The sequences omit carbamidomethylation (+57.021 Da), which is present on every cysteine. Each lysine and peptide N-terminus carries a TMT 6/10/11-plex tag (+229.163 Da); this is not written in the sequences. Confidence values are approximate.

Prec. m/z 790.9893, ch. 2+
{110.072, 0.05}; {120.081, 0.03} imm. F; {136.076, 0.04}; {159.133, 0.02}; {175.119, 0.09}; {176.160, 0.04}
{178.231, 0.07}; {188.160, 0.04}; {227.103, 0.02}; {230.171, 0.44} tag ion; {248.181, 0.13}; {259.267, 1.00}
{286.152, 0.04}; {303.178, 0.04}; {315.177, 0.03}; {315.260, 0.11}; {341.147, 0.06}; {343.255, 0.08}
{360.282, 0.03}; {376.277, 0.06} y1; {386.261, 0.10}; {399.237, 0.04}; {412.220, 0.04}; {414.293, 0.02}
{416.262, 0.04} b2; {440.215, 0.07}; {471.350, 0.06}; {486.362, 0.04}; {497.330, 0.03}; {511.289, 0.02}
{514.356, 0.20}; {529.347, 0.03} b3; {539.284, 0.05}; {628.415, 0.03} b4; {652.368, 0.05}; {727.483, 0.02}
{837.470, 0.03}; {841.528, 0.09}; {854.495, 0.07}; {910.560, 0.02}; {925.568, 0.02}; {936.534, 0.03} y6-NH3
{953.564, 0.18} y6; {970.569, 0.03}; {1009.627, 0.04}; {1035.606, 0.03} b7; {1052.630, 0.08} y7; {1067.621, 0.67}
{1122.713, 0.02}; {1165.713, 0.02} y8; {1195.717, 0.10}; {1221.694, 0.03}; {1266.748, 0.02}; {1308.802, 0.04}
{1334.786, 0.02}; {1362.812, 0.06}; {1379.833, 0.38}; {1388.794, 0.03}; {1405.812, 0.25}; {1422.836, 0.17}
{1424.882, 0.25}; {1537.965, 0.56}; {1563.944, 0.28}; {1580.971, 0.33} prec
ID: VSLVFM(ox)LAVK
Confidence: 0.90
Close rivals: nothing close
Modifications: oxidation on M6
Chemical formula: C69[13C]8H131N13[15N]2O17S
Calculated mass: 1579.9777 Da
Precursor error: -8.6 ppm
Matched intensity: 18%
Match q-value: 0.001
Taxon: Bacillus subtilis
Neutral mass: 1579.964 Da

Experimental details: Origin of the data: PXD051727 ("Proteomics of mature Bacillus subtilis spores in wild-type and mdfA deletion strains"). Taxon: Bacillus subtilis PY79. Recorded for this sample: strain: PY79; material: mature spores; extract: high pH reversed-phase peptide fraction; fraction: 5. enzyme=trypsin. Data were collected on Orbitrap Fusion.